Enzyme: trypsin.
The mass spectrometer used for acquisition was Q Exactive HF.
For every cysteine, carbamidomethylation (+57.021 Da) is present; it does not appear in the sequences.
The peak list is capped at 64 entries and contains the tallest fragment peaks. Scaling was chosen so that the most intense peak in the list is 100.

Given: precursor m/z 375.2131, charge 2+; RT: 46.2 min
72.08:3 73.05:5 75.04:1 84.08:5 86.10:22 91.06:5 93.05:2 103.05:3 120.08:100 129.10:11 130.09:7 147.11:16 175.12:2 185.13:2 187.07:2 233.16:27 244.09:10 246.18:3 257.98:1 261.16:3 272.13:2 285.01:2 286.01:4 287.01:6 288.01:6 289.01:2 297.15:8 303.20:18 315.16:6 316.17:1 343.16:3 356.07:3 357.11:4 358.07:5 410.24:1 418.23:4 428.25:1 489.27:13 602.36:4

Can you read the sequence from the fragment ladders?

From precursor m/z 375.2131 and charge 2+, the neutral mass comes to 748.412 Da.

y series, read from the C-terminus, starting from water plus a proton (19.018):
y1 147.11: +128.09 = K
y2 246.18: +99.07 = V
y3 303.20: +57.02 = G
y4 418.23: +115.03 = D
y5 489.27: +71.04 = A
What remains between the final y ion and the whole peptide (MH+)? 260.15 = possibly F + L/I (order not shown)

What the steps support is (260.15 Da)ADGVK; they leave the rest open.

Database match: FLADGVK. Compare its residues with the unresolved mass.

The gap of 260.15 is FL, calculated 260.152.
Total: 748.412 Da calculated, 748.412 Da from the precursor.

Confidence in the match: firm
Annotated peaks:
72.08,immonium V
84.08,immonium K-NH3
86.10,immonium L/I
120.08,immonium F
129.10,y1-H2O
130.09,y1-NH3
147.11,y1
185.13,LA internal
187.07,AD internal
233.16,a2
244.09,ADG internal
246.18,y2
261.16,b2
272.13,DGV internal
303.20,y3
343.16,ADGV internal
418.23,y4
489.27,y5